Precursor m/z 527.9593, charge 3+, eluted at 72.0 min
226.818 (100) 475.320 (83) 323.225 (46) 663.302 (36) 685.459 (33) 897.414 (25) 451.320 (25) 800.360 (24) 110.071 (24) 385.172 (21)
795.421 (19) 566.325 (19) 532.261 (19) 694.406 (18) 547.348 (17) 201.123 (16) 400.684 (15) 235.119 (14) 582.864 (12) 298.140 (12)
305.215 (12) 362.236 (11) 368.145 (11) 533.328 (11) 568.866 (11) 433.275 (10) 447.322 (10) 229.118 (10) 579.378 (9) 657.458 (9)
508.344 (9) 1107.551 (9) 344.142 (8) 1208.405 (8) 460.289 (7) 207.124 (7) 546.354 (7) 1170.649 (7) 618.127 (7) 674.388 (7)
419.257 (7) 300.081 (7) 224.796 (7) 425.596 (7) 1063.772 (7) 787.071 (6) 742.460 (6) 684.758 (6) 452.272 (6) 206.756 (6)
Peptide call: (+304.21)-GLPLPHMGWNR
Assignment confidence: 0.99
Other candidates: none in contention
Modifications: a TMTpro tag on the N-terminus | Molecular formula: C66[13C]7H113N19[15N]2O16S | Precursor error: -0.6 ppm | Bonds covered: 6 of 10 | Termini: one end was not made by the enzyme
Labelled peaks:
110.071,H immonium
305.215,tag ion
362.236,b1
400.684,y6^2+
447.322,a2
460.289,b6^2+
475.320,b2
532.261,y4
657.458,a4
663.302,y5
685.459,b4
800.360,y6
897.414,y7
1107.551,y9

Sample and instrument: Proteins were cut into peptides with trypsin. Measurements were performed with Orbitrap Fusion Lumos as the instrument.